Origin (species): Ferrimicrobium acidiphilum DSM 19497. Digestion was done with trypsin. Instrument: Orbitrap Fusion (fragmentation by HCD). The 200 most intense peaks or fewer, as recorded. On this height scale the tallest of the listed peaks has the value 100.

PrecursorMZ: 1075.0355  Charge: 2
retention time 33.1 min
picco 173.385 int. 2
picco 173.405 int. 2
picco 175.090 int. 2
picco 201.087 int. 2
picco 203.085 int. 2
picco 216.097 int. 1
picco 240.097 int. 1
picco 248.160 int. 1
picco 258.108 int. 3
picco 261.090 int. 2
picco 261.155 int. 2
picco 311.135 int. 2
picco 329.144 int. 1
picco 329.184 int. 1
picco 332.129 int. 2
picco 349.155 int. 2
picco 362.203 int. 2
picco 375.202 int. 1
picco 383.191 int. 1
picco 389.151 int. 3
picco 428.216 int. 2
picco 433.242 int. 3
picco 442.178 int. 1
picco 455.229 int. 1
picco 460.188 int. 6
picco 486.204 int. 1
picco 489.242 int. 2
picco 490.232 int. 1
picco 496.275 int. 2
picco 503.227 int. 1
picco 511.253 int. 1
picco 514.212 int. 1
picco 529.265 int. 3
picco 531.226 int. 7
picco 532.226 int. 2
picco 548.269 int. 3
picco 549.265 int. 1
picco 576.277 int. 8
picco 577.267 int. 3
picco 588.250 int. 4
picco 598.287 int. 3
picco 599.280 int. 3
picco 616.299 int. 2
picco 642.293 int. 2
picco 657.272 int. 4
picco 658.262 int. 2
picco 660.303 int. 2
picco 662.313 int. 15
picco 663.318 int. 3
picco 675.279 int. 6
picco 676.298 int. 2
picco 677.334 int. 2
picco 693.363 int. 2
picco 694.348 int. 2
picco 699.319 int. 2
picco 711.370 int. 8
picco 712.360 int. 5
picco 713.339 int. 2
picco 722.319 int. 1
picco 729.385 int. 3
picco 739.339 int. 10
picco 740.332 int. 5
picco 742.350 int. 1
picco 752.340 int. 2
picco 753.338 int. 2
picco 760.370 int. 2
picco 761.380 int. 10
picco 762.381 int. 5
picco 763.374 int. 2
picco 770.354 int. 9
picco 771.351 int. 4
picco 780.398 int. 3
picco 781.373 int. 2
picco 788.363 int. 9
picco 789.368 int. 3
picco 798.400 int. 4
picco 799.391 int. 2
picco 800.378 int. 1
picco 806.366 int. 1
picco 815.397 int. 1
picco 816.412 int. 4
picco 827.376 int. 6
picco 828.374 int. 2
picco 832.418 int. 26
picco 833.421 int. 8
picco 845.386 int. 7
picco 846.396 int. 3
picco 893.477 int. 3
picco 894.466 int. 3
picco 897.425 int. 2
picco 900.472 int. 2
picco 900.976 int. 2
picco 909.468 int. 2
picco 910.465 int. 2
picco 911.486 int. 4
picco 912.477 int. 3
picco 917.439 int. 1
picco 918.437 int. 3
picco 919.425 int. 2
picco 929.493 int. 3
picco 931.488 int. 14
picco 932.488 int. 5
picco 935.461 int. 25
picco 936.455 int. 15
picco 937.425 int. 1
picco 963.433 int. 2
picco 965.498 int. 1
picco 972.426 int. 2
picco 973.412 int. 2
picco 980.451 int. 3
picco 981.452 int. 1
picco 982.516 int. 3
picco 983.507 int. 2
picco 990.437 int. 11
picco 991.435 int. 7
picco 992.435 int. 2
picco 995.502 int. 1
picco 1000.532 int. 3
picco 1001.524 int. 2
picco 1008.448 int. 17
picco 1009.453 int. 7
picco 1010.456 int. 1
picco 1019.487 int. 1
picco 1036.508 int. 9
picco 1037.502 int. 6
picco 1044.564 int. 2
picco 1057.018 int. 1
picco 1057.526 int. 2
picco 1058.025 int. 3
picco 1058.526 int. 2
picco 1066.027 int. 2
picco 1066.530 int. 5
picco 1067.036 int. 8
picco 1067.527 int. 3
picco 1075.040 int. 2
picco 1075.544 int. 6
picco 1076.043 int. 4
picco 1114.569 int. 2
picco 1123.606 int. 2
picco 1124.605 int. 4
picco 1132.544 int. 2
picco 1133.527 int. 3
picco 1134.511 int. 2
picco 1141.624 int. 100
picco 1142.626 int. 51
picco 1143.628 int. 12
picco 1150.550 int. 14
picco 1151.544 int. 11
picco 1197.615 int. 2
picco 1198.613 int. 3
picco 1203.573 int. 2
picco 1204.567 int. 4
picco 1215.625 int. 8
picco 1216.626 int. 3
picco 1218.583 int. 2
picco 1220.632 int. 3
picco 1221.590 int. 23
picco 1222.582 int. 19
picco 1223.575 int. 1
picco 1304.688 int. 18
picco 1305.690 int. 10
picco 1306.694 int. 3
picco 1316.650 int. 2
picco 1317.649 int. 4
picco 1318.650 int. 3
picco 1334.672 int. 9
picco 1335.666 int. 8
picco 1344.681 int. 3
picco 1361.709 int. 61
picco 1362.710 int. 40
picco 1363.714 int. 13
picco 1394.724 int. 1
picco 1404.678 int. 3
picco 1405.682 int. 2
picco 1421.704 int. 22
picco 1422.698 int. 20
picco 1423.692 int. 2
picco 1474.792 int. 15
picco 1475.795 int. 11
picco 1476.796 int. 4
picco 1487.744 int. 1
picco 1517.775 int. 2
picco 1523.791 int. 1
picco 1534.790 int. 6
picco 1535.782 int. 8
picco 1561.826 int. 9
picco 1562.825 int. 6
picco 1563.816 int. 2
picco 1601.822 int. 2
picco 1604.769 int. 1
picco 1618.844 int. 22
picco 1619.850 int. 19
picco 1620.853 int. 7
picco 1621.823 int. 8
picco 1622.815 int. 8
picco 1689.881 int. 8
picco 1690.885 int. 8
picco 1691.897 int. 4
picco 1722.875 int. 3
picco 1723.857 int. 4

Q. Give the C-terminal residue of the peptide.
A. The residue is lysine (K).

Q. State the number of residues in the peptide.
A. 21 amino acid residues.

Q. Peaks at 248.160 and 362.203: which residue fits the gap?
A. Observed 114.043, residue mass 114.043, matched to asparagine (N).

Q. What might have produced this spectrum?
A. AMEQAGSLGYPIVAVNDANTK (confidence 0.99)

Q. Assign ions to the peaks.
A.
  248.16 y2
  362.20 y3
  433.24 y4
  548.27 y5
  662.31 y6
  761.38 y7
  832.42 y8
  931.49 y9
  1044.56 y10
  1141.62 y11
  1304.69 y12
  1361.71 y13
  1474.79 y14
  1561.83 y15
  1618.84 y16
  1689.88 y17
  909.47 y18^2
  203.09 b2
  332.13 b3
  460.19 b4
  531.23 b5
  588.25 b6
  675.28 b7
  788.36 b8
  845.39 b9
  1008.45 b10
  1218.58 b12
  1317.65 b13
  815.40 y8-NH3
  1123.61 y11-H2O
  1124.61 y11-NH3
  1344.68 y13-NH3
  729.39 y14-NH3^2
  900.47 y18-H2O^2
  442.18 b4-H2O
  657.27 b7-H2O
  770.35 b8-H2O
  827.38 b9-H2O
  990.44 b10-H2O
  175.09 a2
  503.23 a5
  760.37 a8
  980.45 a10
  1066.03 precursor-H2O^2
  1066.53 precursor-NH3^2
  1075.04 precursor^2
  216.10 internal-NT
  240.10 internal-EQ-H2O
  258.11 internal-EQ
  261.09 internal-ME
  311.14 internal-EQA-H2O
  329.14 internal-EQA
  329.18 internal-AGSL
  389.15 internal-MEQ
  532.23 b5 13C
  663.32 y6 13C
  762.38 y7 13C
  771.35 b8-H2O 13C
  789.37 b8 13C
  828.37 b9-H2O 13C
  833.42 y8 13C
  846.40 b9 13C
  900.98 y18-H2O^2 13C
  932.49 y9 13C
  981.45 a10 13C
  991.44 b10-H2O 13C
  992.44 b10-H2O 13C2
  1009.45 b10 13C
  1010.46 b10 13C2
  1067.04 precursor-NH3^2 13C
  1142.63 y11 13C
  1143.63 y11 13C2
  1305.69 y12 13C
  1306.69 y12 13C2
  1318.65 b13 13C
  1362.71 y13 13C
  1363.71 y13 13C2
  1475.80 y14 13C
  1476.80 y14 13C2
  1562.83 y15 13C
  1563.82 y15 13C2
  1619.85 y16 13C
  1620.85 y16 13C2
  1690.89 y17 13C
  1691.90 y17 13C2
Another precursor seems to contribute: AELNTSLSLANTPVYSNNNK [z=2] - b2 201.09, y2 261.16, y3 375.20, b4 428.22, y4 489.24, b5 529.27, y5 576.28, b6 616.30, y6 739.34, b8 816.41, b9 929.49, y8 935.46, b10 1000.53, y9 1036.51, y10 1150.55, b12 1215.63, y11 1221.59, y12 1334.67, y13 1421.70, y14 1534.79, y15 1621.82, y16 1722.88